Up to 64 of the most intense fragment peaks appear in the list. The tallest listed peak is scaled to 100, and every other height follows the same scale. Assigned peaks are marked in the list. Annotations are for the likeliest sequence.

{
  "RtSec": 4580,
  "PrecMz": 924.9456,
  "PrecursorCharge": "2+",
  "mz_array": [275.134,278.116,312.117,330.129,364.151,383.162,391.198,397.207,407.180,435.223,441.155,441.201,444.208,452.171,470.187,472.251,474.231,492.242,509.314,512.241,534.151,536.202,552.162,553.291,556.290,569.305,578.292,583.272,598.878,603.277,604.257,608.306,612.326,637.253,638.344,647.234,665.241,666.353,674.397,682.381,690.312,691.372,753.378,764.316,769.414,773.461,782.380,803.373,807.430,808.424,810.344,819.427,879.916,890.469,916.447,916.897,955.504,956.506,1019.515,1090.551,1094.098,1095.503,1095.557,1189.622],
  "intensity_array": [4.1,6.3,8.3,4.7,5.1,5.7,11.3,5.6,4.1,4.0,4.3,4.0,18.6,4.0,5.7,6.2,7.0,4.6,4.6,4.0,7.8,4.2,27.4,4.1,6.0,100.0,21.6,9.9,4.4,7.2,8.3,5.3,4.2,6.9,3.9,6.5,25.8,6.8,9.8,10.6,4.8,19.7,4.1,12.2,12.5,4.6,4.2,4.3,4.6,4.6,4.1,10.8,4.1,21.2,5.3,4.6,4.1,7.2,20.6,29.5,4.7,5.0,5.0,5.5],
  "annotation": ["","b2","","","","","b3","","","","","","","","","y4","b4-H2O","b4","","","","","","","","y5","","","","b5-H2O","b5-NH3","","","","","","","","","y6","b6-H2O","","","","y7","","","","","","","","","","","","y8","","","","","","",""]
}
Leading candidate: NYLTESDAWSLPPAER - 99%
Modified residues: none
Formula: C82H121N21O28
Explained intensity: 30%
Bonds covered: 8 of 15
Species: Schizosaccharomyces pombe
Neutral mass: 1847.877 Da

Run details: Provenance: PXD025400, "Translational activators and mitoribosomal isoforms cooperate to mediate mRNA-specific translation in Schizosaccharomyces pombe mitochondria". Species of origin: Schizosaccharomyces pombe 927. The sample: material: mitochondria; extract: anti-cMyc immunoprecipitate. Digestion protease: trypsin. Spectrometer: timsTOF Pro.